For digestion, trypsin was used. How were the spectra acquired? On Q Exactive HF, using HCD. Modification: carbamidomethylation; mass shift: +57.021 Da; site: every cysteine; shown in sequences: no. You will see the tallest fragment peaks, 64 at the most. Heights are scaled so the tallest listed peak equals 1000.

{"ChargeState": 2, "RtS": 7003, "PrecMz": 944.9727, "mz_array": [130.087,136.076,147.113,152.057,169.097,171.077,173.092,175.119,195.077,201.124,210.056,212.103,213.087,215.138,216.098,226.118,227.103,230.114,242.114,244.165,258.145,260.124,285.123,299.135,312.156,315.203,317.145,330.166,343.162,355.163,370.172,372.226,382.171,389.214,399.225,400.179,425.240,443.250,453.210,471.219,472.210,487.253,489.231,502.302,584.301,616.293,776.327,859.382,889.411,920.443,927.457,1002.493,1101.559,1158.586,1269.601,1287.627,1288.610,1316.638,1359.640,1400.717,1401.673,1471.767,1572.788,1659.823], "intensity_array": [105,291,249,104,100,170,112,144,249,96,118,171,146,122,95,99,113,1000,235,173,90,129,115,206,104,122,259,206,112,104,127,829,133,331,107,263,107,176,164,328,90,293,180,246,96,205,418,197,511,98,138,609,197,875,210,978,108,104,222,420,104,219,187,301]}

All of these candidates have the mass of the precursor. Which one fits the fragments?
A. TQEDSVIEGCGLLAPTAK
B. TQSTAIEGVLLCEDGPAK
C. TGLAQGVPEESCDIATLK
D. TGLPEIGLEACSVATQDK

Final answer: B, TQSTAIEGVLLCEDGPAK.

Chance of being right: 99%
Interpreted peaks:
- y1-NH3, 130.087
- y1, 147.113
- int(PA), 169.097
- int(TA), 173.092
- y2-NH3, 201.124
- b2-H2O, 212.103
- b2-NH3, 213.087
- int(QS), 216.098
- int(GPA), 226.118
- b2, 230.114
- int(STA-H2O), 242.114
- int(STA), 260.124
- b3-H2O, 299.135
- y3, 315.203
- b3, 317.145
- y4, 372.226
- int(IEGV), 399.225
- b4-H2O, 400.179
- b5-H2O, 471.219
- b5-NH3, 472.210
- y5, 487.253
- b5, 489.231
- b6-H2O, 584.301
- y6, 616.293
- y7, 776.327
- y8, 889.411
- y9, 1002.493
- y10, 1101.559
- y11, 1158.586
- y12-H2O, 1269.601
- y12, 1287.627
- y13, 1400.717
- y14, 1471.767
- y15, 1572.788
- y16, 1659.823